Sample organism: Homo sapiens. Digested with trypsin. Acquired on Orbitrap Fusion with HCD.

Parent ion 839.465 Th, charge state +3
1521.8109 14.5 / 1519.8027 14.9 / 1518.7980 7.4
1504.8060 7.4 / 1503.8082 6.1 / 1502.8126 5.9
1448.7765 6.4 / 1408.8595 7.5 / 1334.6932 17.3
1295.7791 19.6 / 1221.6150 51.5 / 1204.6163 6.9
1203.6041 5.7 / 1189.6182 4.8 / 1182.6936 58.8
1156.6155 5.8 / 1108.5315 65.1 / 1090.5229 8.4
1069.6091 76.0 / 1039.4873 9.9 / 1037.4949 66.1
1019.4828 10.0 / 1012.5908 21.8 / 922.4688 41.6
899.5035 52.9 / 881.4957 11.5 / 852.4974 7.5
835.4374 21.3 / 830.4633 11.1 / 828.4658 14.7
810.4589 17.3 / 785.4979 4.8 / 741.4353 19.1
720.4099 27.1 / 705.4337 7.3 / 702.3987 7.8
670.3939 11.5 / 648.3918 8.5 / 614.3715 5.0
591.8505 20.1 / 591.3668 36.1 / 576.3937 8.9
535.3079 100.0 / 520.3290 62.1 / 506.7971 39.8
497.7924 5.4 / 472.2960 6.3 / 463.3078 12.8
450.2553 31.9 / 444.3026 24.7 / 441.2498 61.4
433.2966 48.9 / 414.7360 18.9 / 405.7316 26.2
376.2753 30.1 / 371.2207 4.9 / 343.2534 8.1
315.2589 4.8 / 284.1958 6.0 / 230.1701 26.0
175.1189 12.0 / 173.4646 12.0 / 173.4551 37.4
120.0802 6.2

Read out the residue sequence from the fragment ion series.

Precursor (3+) at m/z 839.465: neutral mass 2515.373 Da.

Starting from water plus a proton (19.018), the y series reads from the C-terminus:
y1 376.2753: +357.2575 = K(+229.16)
y2 433.2966: +57.0213 = G
y3 520.3290: +87.0324 = S
y4 591.3668: +71.0378 = A
y5 720.4099: +129.0431 = E
y6 835.4374: +115.0275 = D
y7 922.4688: +87.0314 = S
y8 1037.4949: +115.0261 = D
y9 1108.5315: +71.0366 = A
y10 1221.6150: +113.0835 = L/I
y11 1334.6932: +113.0782 = L/I
y13 1504.8060: +170.1128 = perhaps A + V, or G + L/I (order unknown)
From the last y ion to the whole peptide (MH+): 1011.57 = a gap that this step does not resolve

b-ion series, N-terminus onward, starting at 1.007 (a proton):
b2 444.3026: +443.2953 = perhaps L/I + T, after taking off the terminal +229.16 (order unknown)
b4 670.3939: +226.0913 = perhaps E + P (order unknown)
b5 741.4353: +71.0414 = A
b6 828.4658: +87.0305 = S
b7 899.5035: +71.0377 = A
b8 1012.5908: +113.0873 = L/I
b9 1069.6091: +57.0183 = G
b10 1182.6936: +113.0845 = L/I
b11 1295.7791: +113.0855 = L/I
b12 1408.8595: +113.0804 = L/I

Reading, N- to C-terminus: [443.2953][226.0913]ASALGLLLADSDEASGK[TMT6plex] (unresolved stretches are given as masses). Any L could be I.

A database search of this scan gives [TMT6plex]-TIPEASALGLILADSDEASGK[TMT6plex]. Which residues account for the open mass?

[TMT6plex]-TI weighs 443.295, for the gap of 443.2953.
PE weighs 226.095, for the gap of 226.0913.
The peptide's calculated mass is 2515.379 Da.

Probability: 98%
Fragment ions: [(1069.6091, "b9"), (1037.4949, "y8"), (1108.5315, "y9"), (520.3290, "y3"), (1182.6936, "b10"), (899.5035, "b7"), (1221.6150, "y10"), (433.2966, "y2"), (922.4688, "y7"), (591.3668, "y4"), (376.2753, "y1"), (720.4099, "y5"), (230.1701, "cleaved tag"), (444.3026, "b2"), (1012.5908, "b8"), (835.4374, "y6"), (1295.7791, "b11"), (741.4353, "b5"), (810.4589, "b6-H2O"), (1334.6932, "y11"), (828.4658, "b6"), (881.4957, "b7-H2O"), (670.3939, "b4"), (1019.4828, "y8-H2O"), (1090.5229, "y9-H2O"), (702.3987, "y5-H2O"), (1408.8595, "b12"), (1504.8060, "y13"), (1204.6163, "y10-H2O M+1"), (284.1958, "int(LGL)"), (1203.6041, "y10-H2O")]